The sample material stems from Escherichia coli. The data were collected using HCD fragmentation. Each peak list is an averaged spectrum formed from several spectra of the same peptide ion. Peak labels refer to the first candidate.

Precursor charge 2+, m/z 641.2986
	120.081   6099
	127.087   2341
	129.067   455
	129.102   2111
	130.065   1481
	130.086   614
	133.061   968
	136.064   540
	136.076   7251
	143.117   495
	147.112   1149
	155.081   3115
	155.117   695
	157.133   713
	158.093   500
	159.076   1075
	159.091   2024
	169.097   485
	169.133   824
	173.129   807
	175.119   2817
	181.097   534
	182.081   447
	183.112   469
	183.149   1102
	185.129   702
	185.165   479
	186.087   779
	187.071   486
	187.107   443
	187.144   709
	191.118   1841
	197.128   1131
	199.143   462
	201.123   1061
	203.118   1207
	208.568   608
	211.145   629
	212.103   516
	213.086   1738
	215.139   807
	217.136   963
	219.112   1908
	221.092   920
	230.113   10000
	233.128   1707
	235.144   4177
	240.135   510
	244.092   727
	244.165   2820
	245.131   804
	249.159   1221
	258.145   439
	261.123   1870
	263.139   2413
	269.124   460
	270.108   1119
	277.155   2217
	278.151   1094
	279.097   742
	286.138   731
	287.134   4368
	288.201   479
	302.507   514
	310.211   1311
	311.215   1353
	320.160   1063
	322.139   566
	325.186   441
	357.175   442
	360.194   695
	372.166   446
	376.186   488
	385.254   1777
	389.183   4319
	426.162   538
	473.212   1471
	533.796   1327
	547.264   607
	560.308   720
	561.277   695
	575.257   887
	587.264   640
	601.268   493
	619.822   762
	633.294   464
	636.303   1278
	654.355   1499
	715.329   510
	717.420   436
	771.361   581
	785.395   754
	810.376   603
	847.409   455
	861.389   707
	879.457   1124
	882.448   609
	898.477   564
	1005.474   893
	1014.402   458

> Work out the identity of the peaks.
y1 = 133.061, y2 = 230.113, y3 = 287.134, y4 = 473.212, y5 = 601.268, y7 = 861.389, b2 = 263.139, b3 = 320.160, y2-H2O = 212.103, y2-NH3 = 213.086, y3-H2O = 269.124, y3-NH3 = 270.108, b2-H2O = 245.131, a2 = 235.144, int(YGT) = 322.139, int(QWG) = 372.166, int(PYQ) = 389.183, int(PYQW) = 575.257, immonium Y = 136.076, immonium W = 159.091

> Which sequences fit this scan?
VYGTPYQWGPN
Assignment confidence: high
Could also be: none